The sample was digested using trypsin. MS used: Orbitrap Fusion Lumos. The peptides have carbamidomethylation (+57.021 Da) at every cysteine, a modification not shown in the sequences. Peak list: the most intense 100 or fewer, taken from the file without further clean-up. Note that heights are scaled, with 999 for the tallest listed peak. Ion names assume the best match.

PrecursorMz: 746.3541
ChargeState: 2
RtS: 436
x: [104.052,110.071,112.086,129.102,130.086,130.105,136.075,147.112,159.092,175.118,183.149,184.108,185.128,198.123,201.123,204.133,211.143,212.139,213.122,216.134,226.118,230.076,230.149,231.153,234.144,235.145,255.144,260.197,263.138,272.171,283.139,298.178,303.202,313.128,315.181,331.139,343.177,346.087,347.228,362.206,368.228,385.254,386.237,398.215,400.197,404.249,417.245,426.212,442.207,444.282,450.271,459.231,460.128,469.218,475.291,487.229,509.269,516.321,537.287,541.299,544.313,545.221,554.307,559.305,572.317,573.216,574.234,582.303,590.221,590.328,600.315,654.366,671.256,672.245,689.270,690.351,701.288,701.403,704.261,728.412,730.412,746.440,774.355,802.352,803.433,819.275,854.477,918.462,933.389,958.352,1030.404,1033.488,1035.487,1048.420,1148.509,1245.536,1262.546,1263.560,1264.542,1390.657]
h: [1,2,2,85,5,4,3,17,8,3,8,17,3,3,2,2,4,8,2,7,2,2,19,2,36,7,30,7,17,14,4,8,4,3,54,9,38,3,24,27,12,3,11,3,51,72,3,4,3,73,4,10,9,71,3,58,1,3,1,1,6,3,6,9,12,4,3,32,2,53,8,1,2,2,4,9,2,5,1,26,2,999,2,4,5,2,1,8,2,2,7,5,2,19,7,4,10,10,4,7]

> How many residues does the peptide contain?
It has 13 residues.

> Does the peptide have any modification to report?
The answer is no.

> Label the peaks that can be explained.
147.112: y1; 234.144: y2; 347.228: y3; 444.282: y4; 559.305: y5; 690.351: y6; 803.433: y7; 918.462: y8; 1033.488: y9; 1148.509: y10; 1262.546: y11; 1390.657: y12; 230.149: b2; 574.234: b5; 689.270: b6; 802.352: b7; 933.389: b8; 1048.420: b9; 129.102: y1-H2O; 130.086: y1-NH3; 216.134: y2-H2O; 541.299: y5-H2O; 1245.536: y11-NH3; 212.139: b2-H2O; 213.122: b2-NH3; 671.256: b6-H2O; 672.245: b6-NH3; 1030.404: b9-H2O; 298.178: internal-PIS; 346.087: internal-DDD; 460.128: internal-NDDD; 104.052: M immonium; 130.105: y1-H2O isotope; 231.153: b2 isotope; 235.145: y2 isotope; 1263.560: y11 isotope

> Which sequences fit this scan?
TKNDDDIMDPISK, very high, 99%

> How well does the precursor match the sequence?
Calculated m/z 746.3534 implies an error of +0.9 ppm.

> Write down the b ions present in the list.
b2, b5, b6, b7, b8 and b9.

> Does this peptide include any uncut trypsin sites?
The sequence shows 1: after K2.